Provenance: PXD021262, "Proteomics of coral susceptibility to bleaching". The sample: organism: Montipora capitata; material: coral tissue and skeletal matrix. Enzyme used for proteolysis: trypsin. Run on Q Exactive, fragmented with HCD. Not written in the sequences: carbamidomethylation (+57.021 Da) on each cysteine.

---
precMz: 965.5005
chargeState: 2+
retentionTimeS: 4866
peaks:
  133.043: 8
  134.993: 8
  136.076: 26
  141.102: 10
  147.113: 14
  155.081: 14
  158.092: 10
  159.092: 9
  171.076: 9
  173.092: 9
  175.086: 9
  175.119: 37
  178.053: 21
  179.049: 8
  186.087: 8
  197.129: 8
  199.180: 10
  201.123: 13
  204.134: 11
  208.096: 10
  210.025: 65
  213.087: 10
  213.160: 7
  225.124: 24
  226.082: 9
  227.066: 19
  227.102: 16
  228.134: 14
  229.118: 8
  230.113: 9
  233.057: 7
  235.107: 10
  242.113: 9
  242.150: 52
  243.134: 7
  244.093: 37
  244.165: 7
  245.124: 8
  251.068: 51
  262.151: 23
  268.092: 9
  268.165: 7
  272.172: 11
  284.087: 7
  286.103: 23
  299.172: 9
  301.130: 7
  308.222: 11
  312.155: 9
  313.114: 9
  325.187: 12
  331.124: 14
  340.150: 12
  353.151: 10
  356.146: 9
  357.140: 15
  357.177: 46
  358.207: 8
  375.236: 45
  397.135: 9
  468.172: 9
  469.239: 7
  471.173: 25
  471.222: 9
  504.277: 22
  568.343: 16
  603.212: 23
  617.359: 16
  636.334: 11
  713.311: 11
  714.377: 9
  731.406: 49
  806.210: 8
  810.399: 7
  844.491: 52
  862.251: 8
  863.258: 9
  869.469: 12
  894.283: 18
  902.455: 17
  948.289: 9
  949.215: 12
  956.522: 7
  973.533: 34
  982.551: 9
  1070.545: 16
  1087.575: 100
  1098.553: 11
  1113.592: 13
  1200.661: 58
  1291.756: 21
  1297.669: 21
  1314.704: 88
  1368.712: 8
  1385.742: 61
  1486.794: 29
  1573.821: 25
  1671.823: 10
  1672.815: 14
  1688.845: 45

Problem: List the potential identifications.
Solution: LQDSTANLNELNLELSR
Match confidence: high, 99%

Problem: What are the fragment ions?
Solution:
y1	175.119
y2	262.151
y3	375.236
y4	504.277
y5	617.359
y6	731.406
y7	844.491
y8	973.533
y9	1087.575
y10	1200.661
y11	1314.704
y12	1385.742
y13	1486.794
y14	1573.821
y15	1688.845
b2	242.150
b3	357.177
y1-NH3	158.092
y2-NH3	245.124
y3-NH3	358.207
y6-NH3	714.377
y9-NH3	1070.545
y11-NH3	1297.669
y12-NH3	1368.712
y15-NH3	1671.823
b2-NH3	225.124
b3-NH3	340.150
b7-NH3	713.311
int. TA-H2O	155.081
int. TA	173.092
int. AN	186.087
int. LS	201.123
int. NL	228.134
int. EL	243.134
int. QD	244.093
int. ANL	299.172
int. QDS-H2O	313.114
int. QDS	331.124
int. NLNE	471.222
y15-NH3 isotope	1672.815

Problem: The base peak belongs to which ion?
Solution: That peak, m/z 1087.575, is y9: the last 9 residues (NELNLELSR), charge 1+.

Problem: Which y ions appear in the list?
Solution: y1, y2, y3, y4, y5, y6, y7, y8, y9, y10, y11, y12, y13, y14 and y15.